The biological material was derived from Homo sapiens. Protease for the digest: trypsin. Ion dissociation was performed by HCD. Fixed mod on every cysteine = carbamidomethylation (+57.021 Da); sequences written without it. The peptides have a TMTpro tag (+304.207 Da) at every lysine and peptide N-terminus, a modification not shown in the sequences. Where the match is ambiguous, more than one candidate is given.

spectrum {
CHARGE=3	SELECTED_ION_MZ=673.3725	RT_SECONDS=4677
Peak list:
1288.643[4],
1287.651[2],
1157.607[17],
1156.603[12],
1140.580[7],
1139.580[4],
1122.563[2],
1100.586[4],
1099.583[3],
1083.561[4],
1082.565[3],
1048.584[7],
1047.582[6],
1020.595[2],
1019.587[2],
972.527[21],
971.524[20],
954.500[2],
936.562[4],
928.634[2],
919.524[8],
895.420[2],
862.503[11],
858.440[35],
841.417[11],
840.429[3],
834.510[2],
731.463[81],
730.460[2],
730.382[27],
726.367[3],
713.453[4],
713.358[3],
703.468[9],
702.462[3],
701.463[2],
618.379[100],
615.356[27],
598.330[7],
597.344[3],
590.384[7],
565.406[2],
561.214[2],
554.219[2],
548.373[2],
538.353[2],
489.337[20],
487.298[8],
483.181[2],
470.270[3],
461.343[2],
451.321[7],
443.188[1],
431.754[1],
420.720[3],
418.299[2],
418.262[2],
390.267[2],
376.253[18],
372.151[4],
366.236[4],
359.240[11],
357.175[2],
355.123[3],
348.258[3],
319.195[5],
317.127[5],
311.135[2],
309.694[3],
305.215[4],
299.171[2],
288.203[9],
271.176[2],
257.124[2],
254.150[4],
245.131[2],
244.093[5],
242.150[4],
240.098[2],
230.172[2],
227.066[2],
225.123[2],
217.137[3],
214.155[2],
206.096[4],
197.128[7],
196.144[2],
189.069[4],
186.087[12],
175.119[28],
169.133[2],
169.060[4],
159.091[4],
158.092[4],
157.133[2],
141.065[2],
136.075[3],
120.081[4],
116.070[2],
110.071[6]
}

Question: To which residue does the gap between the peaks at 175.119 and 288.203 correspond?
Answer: A difference of 113.084 is observed; it matches leucine or isoleucine (L/I), residue mass 113.084.

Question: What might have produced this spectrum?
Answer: ALELMGQLQDQQALR (confident)

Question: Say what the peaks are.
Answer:
| m/z | ion |
|---|---|
| 618.38 | b3 |
| 731.46 | b4 |
| 858.44 | y7 |
| 175.12 | y1 |
| 615.36 | y5 |
| 730.38 | y6 |
| 972.53 | y8+i |
| 489.34 | b2 |
| 971.52 | y8 |
| 376.25 | b1 |
| 1157.61 | y10+i |
| 1156.60 | y10 |
| 186.09 | int GQ |
| 841.42 | y7-NH3 |
| 862.50 | b5 |
| 359.24 | y3 |
| 288.20 | y2 |
| 703.47 | a4 |
| 919.52 | b6 |
| 487.30 | y4 |
| 590.38 | a3 |
| 598.33 | y5-NH3 |
| 1048.58 | b7+i |
| 1047.58 | b7 |
| 317.13 | int MGQ |
| 244.09 | int QD |
| 1139.58 | y10-NH3 |
| 242.15 | int QL |
| 372.15 | int QDQ |
| 189.07 | int MG |
| 305.22 | tag ion |
| 713.45 | b4-H2O |
| 1083.56 | y9-NH3+i |
| 158.09 | y1-NH3 |
| 1082.57 | y9-NH3 |
| 420.72 | y7-H2O(2+) |
| 348.26 | a1 |
| 1099.58 | y9 |
| 470.27 | y4-NH3 |
| 840.43 | y7-H2O |
| 217.14 | int LM-CO |
| 713.36 | y6-NH3 |
| 271.18 | y2-NH3 |
| 214.16 | int QL-CO |
| 245.13 | int LM |
| 461.34 | a2 |
| 954.50 | y8-NH3 |
| 1020.60 | a7+i |
| 299.17 | int GQL |
| 834.51 | a5 |
| 1019.59 | a7 |
| 257.12 | int QQ |
| 1287.65 | y11 |
| 357.18 | int LQD |
| 443.19 | int DQQA |

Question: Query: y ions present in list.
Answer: y1, y2, y3, y4, y5, y6, y7, y8, y9, y10 and y11.